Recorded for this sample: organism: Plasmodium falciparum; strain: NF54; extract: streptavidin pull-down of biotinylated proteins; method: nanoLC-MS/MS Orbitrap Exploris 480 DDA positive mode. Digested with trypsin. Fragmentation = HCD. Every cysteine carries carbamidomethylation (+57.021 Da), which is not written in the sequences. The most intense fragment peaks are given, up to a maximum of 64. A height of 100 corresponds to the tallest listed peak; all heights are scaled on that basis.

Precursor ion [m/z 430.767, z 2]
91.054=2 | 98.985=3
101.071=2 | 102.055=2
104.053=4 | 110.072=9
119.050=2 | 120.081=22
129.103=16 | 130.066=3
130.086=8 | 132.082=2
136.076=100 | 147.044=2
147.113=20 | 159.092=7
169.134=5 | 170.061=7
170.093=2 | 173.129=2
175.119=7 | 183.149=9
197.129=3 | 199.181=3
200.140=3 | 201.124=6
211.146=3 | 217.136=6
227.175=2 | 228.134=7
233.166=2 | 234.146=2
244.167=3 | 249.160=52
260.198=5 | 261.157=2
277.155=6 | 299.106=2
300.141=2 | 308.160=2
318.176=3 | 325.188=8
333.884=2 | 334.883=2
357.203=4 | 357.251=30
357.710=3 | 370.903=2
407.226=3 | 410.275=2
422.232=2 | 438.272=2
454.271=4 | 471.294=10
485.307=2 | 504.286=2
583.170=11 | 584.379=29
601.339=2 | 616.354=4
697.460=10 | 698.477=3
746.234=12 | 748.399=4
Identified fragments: 147.11 y1 | 260.20 y2 | 357.25 y3 | 471.29 y4 | 584.38 y5 | 697.46 y6 | 277.16 b2 | 504.29 b4 | 601.34 b5 | 129.10 y1-H2O | 130.09 y1-NH3 | 454.27 y4-NH3 | 249.16 a2 | 183.15 internal PI-CO | 199.18 internal II-CO | 200.14 internal IN-CO | 211.15 internal PI | 227.18 internal II | 228.13 internal IN | 325.19 internal INP | 438.27 internal IINP | 136.08 imm(Y)
Potential peptides:
#1 YIINPIK (prob. 0.99)
Formula: C42H69N9O10 | Share of listed intensity explained: 66% | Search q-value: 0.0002 | Measured neutral mass: 859.519 Da | Order not fixed by the main ion series: none